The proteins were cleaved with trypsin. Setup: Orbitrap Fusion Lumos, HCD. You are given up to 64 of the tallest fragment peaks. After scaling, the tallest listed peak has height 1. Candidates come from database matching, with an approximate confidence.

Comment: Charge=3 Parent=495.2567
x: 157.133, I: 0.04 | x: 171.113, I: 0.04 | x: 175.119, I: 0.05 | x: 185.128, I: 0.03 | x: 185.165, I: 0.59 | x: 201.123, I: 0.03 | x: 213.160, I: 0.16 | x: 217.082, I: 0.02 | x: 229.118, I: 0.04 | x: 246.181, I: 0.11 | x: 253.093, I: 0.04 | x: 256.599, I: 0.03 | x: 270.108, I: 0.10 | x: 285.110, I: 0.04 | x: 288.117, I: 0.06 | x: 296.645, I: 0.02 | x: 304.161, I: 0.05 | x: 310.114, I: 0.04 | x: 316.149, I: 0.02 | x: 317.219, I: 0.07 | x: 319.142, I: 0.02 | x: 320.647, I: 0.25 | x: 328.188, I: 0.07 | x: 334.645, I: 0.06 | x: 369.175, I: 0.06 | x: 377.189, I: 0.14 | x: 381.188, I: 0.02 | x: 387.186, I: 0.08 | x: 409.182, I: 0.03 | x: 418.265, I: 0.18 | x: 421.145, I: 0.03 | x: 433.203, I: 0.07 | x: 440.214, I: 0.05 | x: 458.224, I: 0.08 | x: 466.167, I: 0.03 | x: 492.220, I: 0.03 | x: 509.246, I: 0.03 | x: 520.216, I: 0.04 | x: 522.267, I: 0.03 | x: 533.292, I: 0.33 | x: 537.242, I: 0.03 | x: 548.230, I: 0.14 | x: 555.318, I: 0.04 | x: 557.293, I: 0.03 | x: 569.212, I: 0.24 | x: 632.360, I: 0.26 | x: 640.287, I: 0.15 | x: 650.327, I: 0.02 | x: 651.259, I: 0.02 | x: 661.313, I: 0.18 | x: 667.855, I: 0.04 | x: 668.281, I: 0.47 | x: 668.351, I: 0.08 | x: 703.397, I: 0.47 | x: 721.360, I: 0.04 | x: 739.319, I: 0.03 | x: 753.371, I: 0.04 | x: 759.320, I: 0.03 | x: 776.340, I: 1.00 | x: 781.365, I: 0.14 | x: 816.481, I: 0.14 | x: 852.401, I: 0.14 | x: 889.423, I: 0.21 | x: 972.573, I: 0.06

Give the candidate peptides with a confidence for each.
MQDHGVIAVDTAVK (high, 99%)

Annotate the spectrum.
int. IA-CO at 157.133, int. AV at 171.113, int. IA at 185.128, int. VI-CO at 185.165, y4-NH3++ at 201.123, int. VI at 213.160, int. DT at 217.082, y2+ at 246.181, int. DH at 253.093, b4++ at 256.599, int. DTA-H2O at 270.108, b5++ at 285.110, int. DTA at 288.117, int. DHG at 310.114, int. VDT at 316.149, y3+ at 317.219, b6++ at 334.645, int. AVDT at 387.186, int. DHGV at 409.182, y4+ at 418.265, y5+ at 533.292, y11++ at 555.318, b5+ at 569.212, y6+ at 632.360, a6+ at 640.287, b6-NH3+ at 651.259, y13-H2O++ at 667.855, b6+ at 668.281, y13-NH3++ at 668.351, y7+ at 703.397, a7+ at 753.371, b7+ at 781.365, y8+ at 816.481, b8+ at 852.401, y10+ at 972.573

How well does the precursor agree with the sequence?
The calculated m/z comes out at 495.2573, for an error of -1.2 ppm.